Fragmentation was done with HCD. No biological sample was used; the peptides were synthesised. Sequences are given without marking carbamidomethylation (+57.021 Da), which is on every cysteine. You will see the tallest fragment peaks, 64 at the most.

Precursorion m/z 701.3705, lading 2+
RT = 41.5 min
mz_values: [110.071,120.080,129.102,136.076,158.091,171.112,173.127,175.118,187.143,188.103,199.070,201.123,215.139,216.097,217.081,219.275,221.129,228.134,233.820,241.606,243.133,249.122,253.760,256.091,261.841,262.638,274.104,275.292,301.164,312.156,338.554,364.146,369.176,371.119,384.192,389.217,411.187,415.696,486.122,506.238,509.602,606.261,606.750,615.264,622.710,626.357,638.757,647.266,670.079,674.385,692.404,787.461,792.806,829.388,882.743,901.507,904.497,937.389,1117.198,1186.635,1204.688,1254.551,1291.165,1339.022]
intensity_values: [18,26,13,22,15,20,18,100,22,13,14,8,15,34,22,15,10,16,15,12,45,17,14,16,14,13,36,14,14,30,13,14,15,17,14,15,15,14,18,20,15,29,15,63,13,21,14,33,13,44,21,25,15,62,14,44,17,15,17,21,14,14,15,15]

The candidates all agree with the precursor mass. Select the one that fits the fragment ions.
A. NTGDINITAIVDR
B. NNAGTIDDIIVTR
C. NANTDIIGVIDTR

Answer A: NTGDINITAIVDR. Looking at matched b and y ions, we get 8 for A, 1 for B and 1 for C.

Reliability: 0.99
Marked peaks: y1-NH3 (158.091), y1 (175.118), a2 (188.103), b2-NH3 (199.070), b2 (216.097), b3-NH3 (256.091), int. TGD (274.104), b4-NH3 (371.119), y3 (389.217), b6 (615.264), y6 (674.385), y7 (787.461), y8 (901.507), y11 (1186.635)